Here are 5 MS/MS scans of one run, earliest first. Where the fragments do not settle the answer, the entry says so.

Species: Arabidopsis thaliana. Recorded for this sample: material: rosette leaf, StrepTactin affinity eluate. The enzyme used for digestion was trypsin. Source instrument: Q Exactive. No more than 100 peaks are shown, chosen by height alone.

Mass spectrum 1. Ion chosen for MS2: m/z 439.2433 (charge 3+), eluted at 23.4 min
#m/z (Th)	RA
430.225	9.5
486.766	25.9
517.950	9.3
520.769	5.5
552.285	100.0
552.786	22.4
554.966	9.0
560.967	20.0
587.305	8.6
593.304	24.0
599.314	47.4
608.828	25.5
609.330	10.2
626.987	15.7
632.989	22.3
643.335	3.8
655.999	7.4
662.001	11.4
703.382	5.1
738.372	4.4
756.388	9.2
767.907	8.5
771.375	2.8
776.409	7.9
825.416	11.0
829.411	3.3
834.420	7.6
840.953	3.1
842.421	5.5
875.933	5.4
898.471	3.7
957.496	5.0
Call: unknown

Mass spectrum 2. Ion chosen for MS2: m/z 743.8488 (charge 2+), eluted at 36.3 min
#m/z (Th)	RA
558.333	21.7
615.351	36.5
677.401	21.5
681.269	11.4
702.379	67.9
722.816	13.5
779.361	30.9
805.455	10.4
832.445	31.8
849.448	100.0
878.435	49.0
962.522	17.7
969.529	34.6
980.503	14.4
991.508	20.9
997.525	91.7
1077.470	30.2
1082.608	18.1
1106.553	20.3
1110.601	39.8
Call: unknown

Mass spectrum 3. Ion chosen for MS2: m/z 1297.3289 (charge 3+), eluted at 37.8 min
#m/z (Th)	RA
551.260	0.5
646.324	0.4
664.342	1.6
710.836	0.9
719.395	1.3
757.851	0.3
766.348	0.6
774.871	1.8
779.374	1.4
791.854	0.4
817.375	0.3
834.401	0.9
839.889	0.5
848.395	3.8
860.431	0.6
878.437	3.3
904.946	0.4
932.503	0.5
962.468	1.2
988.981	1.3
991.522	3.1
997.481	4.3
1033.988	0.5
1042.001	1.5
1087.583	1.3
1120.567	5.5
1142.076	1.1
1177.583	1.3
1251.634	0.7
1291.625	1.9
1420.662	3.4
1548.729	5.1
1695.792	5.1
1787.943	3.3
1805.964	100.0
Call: no reliable match

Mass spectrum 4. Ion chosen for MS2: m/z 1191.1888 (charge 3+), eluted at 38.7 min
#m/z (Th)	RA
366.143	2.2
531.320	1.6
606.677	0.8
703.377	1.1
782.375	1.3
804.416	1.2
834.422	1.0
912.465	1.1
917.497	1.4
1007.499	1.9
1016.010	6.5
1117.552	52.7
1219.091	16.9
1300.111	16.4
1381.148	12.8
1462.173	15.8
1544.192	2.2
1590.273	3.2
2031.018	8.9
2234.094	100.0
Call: no confident match

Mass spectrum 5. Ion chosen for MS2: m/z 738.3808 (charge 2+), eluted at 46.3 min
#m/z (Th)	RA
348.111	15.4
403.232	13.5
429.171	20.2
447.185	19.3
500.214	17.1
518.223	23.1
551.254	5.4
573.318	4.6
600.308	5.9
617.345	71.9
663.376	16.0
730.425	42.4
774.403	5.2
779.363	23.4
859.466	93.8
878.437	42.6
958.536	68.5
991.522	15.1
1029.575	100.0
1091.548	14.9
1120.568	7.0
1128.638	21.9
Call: unassigned
Part of the spectrum fits: LGEHNIDVLEGNEQFINAAK/3 at m/z 737.71, with 403.232 is y4, 551.254 is b5, 779.363 is b7, 878.437 is b8, 991.522 is b9, 1091.548 is y10, 1120.568 is b10